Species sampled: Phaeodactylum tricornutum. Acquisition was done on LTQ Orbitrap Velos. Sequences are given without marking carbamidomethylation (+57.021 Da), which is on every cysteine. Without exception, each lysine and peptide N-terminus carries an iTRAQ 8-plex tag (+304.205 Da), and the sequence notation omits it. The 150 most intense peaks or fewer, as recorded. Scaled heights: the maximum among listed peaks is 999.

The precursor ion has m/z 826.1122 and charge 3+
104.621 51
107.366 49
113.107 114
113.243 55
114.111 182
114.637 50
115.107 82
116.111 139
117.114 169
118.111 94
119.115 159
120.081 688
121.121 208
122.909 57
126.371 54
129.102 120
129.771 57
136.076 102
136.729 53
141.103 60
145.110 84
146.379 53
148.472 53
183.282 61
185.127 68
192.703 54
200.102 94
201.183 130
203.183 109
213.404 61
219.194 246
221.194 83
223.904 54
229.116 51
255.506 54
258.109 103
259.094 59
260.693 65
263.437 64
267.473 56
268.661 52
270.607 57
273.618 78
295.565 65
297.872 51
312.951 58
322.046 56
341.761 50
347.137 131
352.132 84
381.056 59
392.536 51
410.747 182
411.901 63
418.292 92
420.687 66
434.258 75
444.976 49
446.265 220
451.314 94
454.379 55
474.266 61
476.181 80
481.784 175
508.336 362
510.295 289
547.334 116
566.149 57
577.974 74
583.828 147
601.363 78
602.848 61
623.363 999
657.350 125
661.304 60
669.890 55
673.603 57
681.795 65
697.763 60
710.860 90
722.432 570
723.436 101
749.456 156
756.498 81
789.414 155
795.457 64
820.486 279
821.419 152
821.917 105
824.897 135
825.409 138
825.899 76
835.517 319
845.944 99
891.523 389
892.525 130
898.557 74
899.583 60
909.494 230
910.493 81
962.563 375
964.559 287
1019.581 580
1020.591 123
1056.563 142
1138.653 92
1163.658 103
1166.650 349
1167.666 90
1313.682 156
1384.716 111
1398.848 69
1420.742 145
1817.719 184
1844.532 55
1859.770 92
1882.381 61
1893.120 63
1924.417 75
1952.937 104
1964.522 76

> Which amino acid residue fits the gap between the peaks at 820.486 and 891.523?
The observed gap, 71.037, agrees with the residue mass of alanine (A), 71.037.

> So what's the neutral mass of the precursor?
The value is 2475.315 Da, the product of (m/z − 1.00728) and 3.

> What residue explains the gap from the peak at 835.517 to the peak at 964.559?
Gap 129.042: glutamate (E), residue mass 129.043.

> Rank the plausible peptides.
LAM[Oxidation]LAAAGFM[Oxidation]AQELVDGK
Est. probability: 0.99

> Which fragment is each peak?
113.107,reporter
114.111,reporter
115.107,reporter
116.111,reporter
117.114,reporter
118.111,reporter
119.115,reporter
121.121,reporter
185.127,internal-LA
200.102,internal-AQ
258.109,internal-QE
347.137,internal-M[Oxidation]AQ
352.132,internal-GFM[Oxidation]
418.292,b1
451.314,y1
474.266,y6-NH3++
476.181,internal-M[Oxidation]AQE
508.336,y2
623.363,y3
722.432,y4
723.436,y4 M+1
749.456,b4
756.498,b5-CH4SO
820.486,b5
835.517,y5
891.523,b6
892.525,b6 M+1
898.557,b7-CH4SO
962.563,b7
964.559,y6
1019.581,b8
1020.591,b8 M+1
1138.653,a9
1163.658,y8
1166.650,b9
1167.666,b9 M+1
1313.682,b10
1384.716,b11

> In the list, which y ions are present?
y1, y2, y3, y4, y5, y6 and y8.